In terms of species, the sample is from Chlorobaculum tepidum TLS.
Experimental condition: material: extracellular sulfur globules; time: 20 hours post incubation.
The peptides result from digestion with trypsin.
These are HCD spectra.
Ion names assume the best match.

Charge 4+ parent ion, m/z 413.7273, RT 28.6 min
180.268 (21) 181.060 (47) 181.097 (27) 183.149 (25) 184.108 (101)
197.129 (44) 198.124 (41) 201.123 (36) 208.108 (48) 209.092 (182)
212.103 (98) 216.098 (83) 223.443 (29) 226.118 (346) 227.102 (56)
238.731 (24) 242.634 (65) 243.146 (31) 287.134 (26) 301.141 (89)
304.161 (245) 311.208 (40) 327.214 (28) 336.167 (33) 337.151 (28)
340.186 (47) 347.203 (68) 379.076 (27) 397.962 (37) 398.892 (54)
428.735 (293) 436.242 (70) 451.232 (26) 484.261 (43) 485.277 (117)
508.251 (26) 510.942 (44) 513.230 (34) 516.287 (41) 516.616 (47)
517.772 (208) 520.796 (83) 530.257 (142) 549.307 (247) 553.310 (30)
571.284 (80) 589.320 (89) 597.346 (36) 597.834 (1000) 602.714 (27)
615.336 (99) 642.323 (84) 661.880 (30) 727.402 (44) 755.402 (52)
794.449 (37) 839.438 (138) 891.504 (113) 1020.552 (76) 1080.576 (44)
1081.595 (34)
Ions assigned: 597.834 y11^2+; 226.118 int(PGA); 428.735 y7^2+; 549.307 y10^2+; 304.161 y2; 209.092 int(PE-18); 530.257 y4; 839.438 y7-17; 485.277 y8^2+; 589.320 y11-17^2+; 216.098 b2; 520.796 y9^2+; 227.102 int(PE); 398.892 y11^3+; 1080.576 y10-17; 513.230 y4-17; 243.146 int(NK); 553.310 b11-17^2+; 661.880 y12^2+; 287.134 y2-17
Call: SQNKPGAIGLRPEER
Certainty: 0.99
Modified residues: none
Calculated mass: 1650.8802 Da
Error: -0.0 ppm
Protein's organism: Chlorobaculum tepidum
Neutral mass: 1650.880 Da
Order not shown by the fragments: S1-Q2, G9-R11, P12-E13, E14-R15
Likely interfering peptide: ARVEDALHATR, 3+, precursor 413.56. Ions: 327.214 b3; 347.203 y3; 484.261 y4; 571.284 b5; 597.346 y5; 642.323 b6; 755.402 b7